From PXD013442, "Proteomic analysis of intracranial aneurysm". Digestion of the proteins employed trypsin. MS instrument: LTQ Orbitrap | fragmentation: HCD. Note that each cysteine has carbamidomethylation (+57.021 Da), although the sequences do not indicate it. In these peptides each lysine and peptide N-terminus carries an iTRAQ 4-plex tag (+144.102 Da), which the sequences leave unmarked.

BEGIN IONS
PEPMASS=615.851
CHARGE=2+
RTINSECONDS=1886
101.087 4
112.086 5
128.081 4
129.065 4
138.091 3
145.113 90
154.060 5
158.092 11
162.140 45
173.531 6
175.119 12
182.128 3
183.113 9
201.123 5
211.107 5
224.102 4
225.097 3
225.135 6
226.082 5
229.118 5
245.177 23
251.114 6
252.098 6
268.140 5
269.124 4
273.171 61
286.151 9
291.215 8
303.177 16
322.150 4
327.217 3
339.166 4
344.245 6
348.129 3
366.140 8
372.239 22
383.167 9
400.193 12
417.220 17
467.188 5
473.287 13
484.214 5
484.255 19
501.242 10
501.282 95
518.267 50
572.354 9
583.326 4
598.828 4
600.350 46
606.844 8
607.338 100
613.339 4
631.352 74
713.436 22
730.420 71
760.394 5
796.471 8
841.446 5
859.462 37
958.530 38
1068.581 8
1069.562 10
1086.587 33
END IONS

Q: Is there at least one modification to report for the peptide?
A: No, there is none to report.

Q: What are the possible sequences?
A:
1. QVEVLTNQR, probability 99%

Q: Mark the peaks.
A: 175.119 = y1 | 303.177 = y2 | 417.220 = y3 | 518.267 = y4 | 631.352 = y5 | 730.420 = y6 | 859.462 = y7 | 958.530 = y8 | 372.239 = b2 | 501.282 = b3 | 600.350 = b4 | 713.436 = b5 | 158.092 = y1-NH3 | 286.151 = y2-NH3 | 400.193 = y3-NH3 | 501.242 = y4-NH3 | 613.339 = y5-H2O | 841.446 = y7-H2O | 484.255 = b3-NH3 | 583.326 = b4-NH3 | 796.471 = b6-H2O | 344.245 = a2 | 473.287 = a3 | 572.354 = a4 | 606.844 = precursor-H2O 2+ | 607.338 = precursor-NH3 2+ | 201.123 = internal VE-CO | 211.107 = internal VE-H2O | 229.118 = internal VE | 112.086 = imm(R-NH3)

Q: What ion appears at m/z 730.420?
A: The peak at m/z 730.420 comes from y6, that is, the last 6 residues (VLTNQR), charge 1+.

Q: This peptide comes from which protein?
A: Desmin (DES, P17661), residues 165 to 173.

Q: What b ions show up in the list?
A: b2, b3, b4 and b5.